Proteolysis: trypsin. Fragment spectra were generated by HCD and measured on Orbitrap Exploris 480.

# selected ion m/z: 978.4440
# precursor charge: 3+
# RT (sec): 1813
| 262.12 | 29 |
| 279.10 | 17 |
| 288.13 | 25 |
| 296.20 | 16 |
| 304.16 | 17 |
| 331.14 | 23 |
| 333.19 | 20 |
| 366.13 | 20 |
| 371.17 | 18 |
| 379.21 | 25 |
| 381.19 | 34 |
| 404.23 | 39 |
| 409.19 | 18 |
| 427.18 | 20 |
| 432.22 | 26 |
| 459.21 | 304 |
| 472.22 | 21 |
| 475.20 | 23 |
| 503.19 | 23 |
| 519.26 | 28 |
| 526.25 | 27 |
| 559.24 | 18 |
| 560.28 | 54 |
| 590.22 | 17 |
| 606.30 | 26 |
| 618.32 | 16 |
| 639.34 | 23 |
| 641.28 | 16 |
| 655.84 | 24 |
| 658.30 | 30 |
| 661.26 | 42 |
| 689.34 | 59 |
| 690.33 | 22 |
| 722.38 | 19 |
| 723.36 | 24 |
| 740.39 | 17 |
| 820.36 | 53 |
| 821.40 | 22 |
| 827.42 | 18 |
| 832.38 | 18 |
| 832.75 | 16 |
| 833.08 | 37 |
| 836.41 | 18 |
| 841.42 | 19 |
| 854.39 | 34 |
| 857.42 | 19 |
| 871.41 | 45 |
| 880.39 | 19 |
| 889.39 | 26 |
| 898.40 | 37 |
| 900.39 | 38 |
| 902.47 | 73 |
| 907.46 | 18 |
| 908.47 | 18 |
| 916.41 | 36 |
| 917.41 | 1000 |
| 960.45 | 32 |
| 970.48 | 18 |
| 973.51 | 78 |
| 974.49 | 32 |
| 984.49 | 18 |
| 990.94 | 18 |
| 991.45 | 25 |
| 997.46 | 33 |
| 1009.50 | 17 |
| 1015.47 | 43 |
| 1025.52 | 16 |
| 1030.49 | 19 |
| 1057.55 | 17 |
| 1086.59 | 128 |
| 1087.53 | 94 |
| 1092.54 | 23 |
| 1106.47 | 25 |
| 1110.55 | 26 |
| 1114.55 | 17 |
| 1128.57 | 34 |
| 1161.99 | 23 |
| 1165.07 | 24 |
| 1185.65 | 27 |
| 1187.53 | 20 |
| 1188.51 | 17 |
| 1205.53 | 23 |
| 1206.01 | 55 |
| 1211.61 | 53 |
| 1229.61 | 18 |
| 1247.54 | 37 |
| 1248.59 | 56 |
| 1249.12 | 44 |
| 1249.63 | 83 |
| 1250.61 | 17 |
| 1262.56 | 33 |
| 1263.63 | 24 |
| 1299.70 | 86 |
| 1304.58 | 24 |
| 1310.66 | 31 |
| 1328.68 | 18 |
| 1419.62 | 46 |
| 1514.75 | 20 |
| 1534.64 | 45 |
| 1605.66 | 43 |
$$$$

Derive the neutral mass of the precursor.
Result 2932.310 Da; calc: (m/z − 1.00728) × 3.

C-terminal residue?
It is arginine (R).

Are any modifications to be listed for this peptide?
Yep: deamidation on N15 and carbamidomethylation on C17.

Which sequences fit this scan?
WTTTPDDVVLTVADN(deam)GC(cam)GIPMEQQER
Reliability: almost certain, 98%

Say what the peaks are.
917.41 y(7) | 459.21 y(7)(2+) | 1087.53 y(9) | 560.28 y(4) | 820.36 y(6) | 1211.61 b(11)-18 | 1419.62 y(12) | 1534.64 y(13) | 1015.47 b(9) | 1605.66 y(14) | 900.39 y(7)-17 | 1247.54 y(10) | 898.40 b(8)-18 | 916.41 b(8) | 1128.57 b(10) | 997.46 b(9)-18 | 1310.66 b(12)-18 | 526.25 int(PDDVV) | 432.22 y(3) | 1110.55 b(10)-18 | 288.13 b(2) | 1304.58 y(11) | 331.14 int(C(cam)GI) | 639.34 int(PDDVVL) | 472.22 b(4)-18 | 427.18 int(PDDV) | 1514.75 b(14) | 1030.49 y(8) | 1328.68 b(12) | 1229.61 b(11) | 371.17 b(3)-18 | 304.16 y(2)